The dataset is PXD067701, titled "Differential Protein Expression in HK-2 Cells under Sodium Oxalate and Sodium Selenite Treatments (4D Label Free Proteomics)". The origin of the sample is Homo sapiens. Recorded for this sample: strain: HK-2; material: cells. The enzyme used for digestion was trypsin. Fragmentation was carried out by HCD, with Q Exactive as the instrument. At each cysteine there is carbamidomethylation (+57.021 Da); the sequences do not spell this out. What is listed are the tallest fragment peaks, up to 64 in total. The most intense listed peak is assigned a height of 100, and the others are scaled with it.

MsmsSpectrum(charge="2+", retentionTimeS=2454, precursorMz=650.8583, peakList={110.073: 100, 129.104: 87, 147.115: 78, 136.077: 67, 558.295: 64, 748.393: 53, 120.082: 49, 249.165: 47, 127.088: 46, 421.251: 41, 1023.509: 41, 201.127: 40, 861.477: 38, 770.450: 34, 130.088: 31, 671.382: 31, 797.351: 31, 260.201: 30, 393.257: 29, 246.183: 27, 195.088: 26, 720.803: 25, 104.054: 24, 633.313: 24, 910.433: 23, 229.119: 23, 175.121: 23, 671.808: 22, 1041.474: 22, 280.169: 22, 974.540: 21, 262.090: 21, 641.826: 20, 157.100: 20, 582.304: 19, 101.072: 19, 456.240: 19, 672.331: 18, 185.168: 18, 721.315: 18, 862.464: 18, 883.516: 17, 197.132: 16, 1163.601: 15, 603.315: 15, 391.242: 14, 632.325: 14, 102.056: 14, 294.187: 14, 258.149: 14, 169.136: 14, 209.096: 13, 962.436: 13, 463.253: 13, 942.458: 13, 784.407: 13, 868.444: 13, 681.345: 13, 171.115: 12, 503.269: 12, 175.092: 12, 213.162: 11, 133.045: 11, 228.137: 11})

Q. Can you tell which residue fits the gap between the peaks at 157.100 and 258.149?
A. A residue mass of 101.048, that of threonine (T), matches the observed gap of 101.049.

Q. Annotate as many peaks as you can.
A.
102.056	imm. E
129.104	a2
130.088	y1-NH3
133.045	imm. C(cam)
147.115	y1
157.100	b2
258.149	b3
558.295	y5
671.382	y6
770.450	y7

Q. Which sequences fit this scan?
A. GVTCIVLPAENK
Probability correct: 99%